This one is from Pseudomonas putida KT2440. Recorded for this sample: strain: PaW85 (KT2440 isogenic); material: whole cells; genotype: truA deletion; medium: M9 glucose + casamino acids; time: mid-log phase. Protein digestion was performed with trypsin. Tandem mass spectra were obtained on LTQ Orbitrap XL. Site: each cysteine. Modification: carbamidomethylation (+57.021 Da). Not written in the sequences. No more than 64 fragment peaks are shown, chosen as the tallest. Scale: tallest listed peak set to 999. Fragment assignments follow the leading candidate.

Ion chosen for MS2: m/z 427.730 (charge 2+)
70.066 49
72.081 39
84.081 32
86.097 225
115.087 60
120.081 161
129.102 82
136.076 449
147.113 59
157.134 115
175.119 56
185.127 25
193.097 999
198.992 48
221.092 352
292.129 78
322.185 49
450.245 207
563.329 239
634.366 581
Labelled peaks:
86.097,Imm-L/I
120.081,Imm-F
136.076,Imm-Y
157.134,int. AL-CO
175.119,y1+
185.127,int. AL
193.097,a2+
221.092,b2+
292.129,b3+
322.185,y2+
450.245,y3+
563.329,y4+
634.366,y5+
Rank 1: GYALQFR - secure
PTMs: none | Theoretical neutral mass: 853.4446 Da | Explained intensity: 91% | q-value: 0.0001 | Protein match: Biotin carboxylase (pycA, Q88C36) | Neutral mass: 853.445 Da | Residues whose order the peaks leave open: G1-Y2